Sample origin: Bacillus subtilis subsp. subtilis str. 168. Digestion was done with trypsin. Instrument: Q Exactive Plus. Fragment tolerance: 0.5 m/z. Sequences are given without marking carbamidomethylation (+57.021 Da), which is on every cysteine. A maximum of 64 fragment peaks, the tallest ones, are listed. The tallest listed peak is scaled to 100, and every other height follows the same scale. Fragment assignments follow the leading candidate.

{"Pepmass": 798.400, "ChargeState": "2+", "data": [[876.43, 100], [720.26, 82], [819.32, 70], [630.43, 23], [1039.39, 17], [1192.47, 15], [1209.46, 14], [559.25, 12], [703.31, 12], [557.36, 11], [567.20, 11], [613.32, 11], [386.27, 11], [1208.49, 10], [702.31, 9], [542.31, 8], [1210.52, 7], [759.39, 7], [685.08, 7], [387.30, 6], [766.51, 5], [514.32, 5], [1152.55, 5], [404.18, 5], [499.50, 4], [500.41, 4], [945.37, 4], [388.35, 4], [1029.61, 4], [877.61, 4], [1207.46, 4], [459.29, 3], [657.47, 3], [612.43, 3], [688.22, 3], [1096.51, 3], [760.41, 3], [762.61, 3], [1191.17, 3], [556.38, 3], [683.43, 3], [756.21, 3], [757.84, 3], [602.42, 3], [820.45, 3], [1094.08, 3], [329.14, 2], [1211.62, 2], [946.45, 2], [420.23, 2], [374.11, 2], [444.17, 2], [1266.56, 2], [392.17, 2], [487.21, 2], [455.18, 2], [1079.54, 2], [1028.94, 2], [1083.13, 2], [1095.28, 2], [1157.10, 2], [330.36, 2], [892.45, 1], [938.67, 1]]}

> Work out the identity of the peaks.
329.14 is y3-H2O, 386.27 is y4-H2O, 404.18 is y4, 444.17 is b4, 557.36 is b5, 567.20 is y5, 702.31 is b6-H2O, 703.31 is b6-NH3, 720.26 is b6, 759.39 is y7-H2O, 819.32 is b7, 820.45 is b7+i, 876.43 is y8, 877.61 is y8+i, 1029.61 is b9, 1039.39 is y9, 1152.55 is y10, 1192.47 is b10, 1266.56 is y11

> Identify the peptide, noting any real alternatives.
TDLNLYVPLYGQAE
Conf.: almost certain
Other candidates: none found